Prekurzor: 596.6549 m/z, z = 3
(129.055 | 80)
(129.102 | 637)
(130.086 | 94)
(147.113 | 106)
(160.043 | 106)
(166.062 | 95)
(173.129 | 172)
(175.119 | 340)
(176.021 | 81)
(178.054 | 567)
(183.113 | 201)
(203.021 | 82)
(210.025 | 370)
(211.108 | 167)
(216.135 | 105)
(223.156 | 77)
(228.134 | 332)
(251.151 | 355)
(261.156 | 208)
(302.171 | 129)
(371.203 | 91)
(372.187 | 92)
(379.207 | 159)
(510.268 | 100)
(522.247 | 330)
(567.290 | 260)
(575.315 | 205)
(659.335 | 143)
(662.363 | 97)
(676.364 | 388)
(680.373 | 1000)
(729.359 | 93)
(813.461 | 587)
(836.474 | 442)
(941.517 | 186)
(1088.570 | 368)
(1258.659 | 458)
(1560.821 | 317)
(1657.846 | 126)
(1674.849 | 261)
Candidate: LNSSKPKDELTSVQNK
Estimated probability: 90%
Error: +0.2 ppm | Cleavages seen: 6 of 15 | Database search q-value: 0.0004 | Protein: tRNA (guanine(37)-N(1))-methyltransferase (TRM5, P38793) | Location: 82-97 | Protein's organism: Saccharomyces cerevisiae | Precursor neutral mass: 1786.943 Da
Assigned peaks:
129.102: y1-H2O
130.086: y1-NH3
147.113: y1
211.108: b2-NH3
228.134: b2
261.156: y2
302.171: int LTS
371.203: y3-H2O
372.187: y3-NH3
575.315: y5
659.335: y6-NH3
676.364: y6
1258.659: y11
1560.821: y14
1657.846: y15-NH3

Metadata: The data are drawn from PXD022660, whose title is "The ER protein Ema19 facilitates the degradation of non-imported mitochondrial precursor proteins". Species in the dataset: Chlamydomonas reinhardtii and Saccharomyces cerevisiae. Sample details: material: cell lysate; medium: full medium with 2% glucose; extract: GFP-Trap co-immunoprecipitation, on-bead tryptic digest. The proteins underwent trypsin digestion. The instrument was Q Exactive HF. These are deconvoluted peaks, so an ion of higher charge, the precursor included, can appear at its 1+ m/z.